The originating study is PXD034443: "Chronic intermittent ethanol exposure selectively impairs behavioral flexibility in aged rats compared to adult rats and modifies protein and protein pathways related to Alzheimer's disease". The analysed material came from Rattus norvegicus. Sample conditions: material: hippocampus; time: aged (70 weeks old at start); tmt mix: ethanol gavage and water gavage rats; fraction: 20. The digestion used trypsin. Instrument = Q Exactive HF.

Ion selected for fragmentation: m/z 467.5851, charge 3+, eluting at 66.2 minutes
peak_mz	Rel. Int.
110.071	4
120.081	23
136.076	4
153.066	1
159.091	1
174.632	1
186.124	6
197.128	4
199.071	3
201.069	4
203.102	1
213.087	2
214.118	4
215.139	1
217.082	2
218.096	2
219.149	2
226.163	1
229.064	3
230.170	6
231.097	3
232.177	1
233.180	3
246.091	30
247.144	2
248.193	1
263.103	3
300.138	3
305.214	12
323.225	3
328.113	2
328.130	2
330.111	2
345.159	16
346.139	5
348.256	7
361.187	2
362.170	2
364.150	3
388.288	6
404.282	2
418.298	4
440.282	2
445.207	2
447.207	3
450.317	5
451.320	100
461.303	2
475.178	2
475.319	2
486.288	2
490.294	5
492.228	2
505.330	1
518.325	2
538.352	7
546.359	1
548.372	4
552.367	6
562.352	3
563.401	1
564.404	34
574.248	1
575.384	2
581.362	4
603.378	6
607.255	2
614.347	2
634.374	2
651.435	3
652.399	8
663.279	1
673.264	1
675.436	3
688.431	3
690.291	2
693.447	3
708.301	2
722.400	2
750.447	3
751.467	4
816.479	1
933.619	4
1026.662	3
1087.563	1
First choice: MNVFDTELK[TMTpro], probability 0.99
Mods: a TMTpro tag on K9
Calculated mass: 1399.7342 Da
Precursor error: -0.5 ppm
Matched intensity: 63%
Backbone bonds with an ion: 7 of 8
Neutral mass: 1399.733 Da
Peak labels: 451.320 [y1] | 226.163 [y1++] | 564.404 [y2] | 693.447 [y3] | 246.091 [b2] | 345.159 [b3] | 492.228 [b4] | 607.255 [b5] | 708.301 [b6] | 675.436 [y3-H2O] | 229.064 [b2-NH3] | 328.130 [b3-NH3] | 690.291 [b6-H2O] | 218.096 [a2] | 186.124 [internal NV-CO] | 199.071 [internal DT-H2O] | 203.102 [internal TE-CO] | 213.087 [internal TE-H2O] | 214.118 [internal NV] | 217.082 [internal DT] | 219.149 [internal VF-CO] | 231.097 [internal TE] | 247.144 [internal VF] | 263.103 [internal FD] | 346.139 [internal FDT-H2O] | 361.187 [internal NVF] | 362.170 [internal VFD] | 364.150 [internal FDT] | 120.081 [F immonium] | 305.214 [tag ion]